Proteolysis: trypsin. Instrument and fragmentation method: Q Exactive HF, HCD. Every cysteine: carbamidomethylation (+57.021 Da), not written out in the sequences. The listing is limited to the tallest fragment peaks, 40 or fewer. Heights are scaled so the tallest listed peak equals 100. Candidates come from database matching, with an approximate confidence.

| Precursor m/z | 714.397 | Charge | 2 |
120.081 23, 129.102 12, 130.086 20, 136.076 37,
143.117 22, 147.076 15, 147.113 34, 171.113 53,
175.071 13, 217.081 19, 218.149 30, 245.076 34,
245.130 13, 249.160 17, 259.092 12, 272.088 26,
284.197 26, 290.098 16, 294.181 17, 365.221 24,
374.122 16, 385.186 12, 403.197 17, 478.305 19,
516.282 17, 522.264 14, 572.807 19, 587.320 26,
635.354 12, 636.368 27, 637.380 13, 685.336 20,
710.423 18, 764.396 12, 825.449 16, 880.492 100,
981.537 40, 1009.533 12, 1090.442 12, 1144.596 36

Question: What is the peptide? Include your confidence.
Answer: VALYGVDHLIEAK (prob. 0.99)

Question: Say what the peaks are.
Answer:
129.102: y1-H2O+
130.086: y1-NH3+
136.076: immonium Y
143.117: a2+
147.113: y1+
171.113: b2+
218.149: y2+
284.197: b3+
572.807: y10++
710.423: y6+
825.449: y7+
981.537: y9+
1144.596: y10+

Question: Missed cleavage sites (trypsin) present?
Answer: There are none.

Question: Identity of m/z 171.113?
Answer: The ion b2+ accounts for m/z 171.113: the first 2 residues (VA), charge 1+.